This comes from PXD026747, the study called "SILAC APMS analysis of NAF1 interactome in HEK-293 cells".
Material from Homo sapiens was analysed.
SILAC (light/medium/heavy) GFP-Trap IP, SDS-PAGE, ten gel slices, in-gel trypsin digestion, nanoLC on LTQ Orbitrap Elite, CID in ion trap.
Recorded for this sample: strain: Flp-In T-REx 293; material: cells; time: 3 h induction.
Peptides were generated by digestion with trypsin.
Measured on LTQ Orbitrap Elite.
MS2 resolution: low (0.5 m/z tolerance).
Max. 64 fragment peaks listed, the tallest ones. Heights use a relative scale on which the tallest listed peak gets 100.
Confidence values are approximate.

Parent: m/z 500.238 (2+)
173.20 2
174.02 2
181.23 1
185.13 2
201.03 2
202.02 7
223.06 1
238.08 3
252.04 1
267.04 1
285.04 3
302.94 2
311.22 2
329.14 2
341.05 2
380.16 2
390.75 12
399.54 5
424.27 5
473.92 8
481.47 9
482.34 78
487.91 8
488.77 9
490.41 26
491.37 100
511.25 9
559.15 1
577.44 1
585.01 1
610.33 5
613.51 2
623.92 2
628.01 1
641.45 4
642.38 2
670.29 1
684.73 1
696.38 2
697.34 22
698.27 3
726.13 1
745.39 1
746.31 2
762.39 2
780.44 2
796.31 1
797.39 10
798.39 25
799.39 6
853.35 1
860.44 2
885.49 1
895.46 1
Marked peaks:
y2 +SK[+4.0251]	238.08
y4 +GE	424.27
y5 +S	511.25
y6 +W	697.34
y7 +T	798.39
b2 +NS	202.02
y7-H2O	780.44
y7-H2O^2	390.75
b3-H2O	285.04
parent-H2O^2	491.37
y6 isotope	698.27
y7 isotope	799.39
Candidate peptides:
1. NSTWSGESK[+4.0251] [99%]
PTMs: a SILAC label on K9 | Chemical formula: C41H58[2H]4N12O17 | Theoretical neutral mass: 998.4607 Da | Matched intensity: 48% | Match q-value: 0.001 | Stretches of unproven order: N1-S2, G6-E7, S8-K9